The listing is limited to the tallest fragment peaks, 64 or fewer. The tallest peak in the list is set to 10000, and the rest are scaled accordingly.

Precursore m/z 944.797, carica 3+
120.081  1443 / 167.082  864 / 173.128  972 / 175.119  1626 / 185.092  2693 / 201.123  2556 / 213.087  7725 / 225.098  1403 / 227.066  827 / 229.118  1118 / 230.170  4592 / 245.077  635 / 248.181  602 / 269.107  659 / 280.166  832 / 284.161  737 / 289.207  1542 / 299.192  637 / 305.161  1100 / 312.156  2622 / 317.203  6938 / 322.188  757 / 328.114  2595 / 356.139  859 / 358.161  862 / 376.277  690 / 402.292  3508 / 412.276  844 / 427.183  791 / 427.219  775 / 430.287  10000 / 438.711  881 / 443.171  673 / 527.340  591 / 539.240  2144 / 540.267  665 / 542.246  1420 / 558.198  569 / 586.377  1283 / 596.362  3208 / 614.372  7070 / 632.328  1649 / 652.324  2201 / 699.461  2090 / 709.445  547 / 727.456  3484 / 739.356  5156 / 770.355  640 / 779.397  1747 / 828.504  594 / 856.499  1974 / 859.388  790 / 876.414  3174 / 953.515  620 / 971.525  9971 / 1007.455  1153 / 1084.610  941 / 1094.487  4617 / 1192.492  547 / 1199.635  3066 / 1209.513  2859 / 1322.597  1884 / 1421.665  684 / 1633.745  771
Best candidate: [TMT6plex]-SLPSLEDIDPDVLDSMHSLGC[Carbamidomethyl]FR
Chance of being right: 99%
Alternatives: none
Mods: a TMT 6/10/11-plex tag on the N-terminus and carbamidomethylation on C21
Taxon: Rattus norvegicus
Precursor neutral mass: 2831.369 Da
Fragment assignments: 120.081 is F immonium; 167.082 is int PS-H2O; 173.128 is int SL-CO; 175.119 is y1; 185.092 is int PS; 201.123 is int SL; 213.087 is int DP; 225.098 is int HS; 227.066 is int ED-H2O; 229.118 is int DI; 230.170 is cleaved tag; 245.077 is int ED; 269.107 is int MH; 289.207 is a1; 305.161 is y2-NH3; 312.156 is int PDV; 317.203 is b1; 322.188 is y2; 328.114 is int DPD; 356.139 is int SMH; 358.161 is int LED; 402.292 is a2; 412.276 is b2-H2O; 427.183 is int DPDV; 427.219 is int PSLE; 430.287 is b2; 438.711 is y7++; 443.171 is int SMHS; 527.340 is b3; 539.240 is y4; 540.267 is int PDVLD; 542.246 is int PSLED; 586.377 is a4; 596.362 is b4-H2O; 614.372 is b4; 652.324 is y5; 699.461 is a5; 709.445 is b5-H2O; 727.456 is b5; 739.356 is y6; 828.504 is a6; 856.499 is b6; 859.388 is y7-NH3; 876.414 is y7; 953.515 is b7-H2O; 971.525 is b7; 1007.455 is y8; 1084.610 is b8; 1094.487 is y9; 1192.492 is y10-NH3; 1199.635 is b9; 1209.513 is y10; 1322.597 is y11; 1421.665 is y12; 1633.745 is y14

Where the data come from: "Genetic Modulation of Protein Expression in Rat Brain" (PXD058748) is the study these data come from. Biological source: Rattus norvegicus. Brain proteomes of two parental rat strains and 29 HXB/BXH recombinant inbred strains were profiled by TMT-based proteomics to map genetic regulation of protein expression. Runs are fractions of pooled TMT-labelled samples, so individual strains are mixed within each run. Whole brain lysed in urea, Lys-C and trypsin digestion, 11-plex or 16-plex TMT labelling, offline basic reversed-phase fractionation, acidic LC-MS/MS on Orbitrap Fusion. Sample details: material: whole brain. Digestion enzyme: trypsin. The instrument in this experiment was Orbitrap Fusion; ions were fragmented by HCD.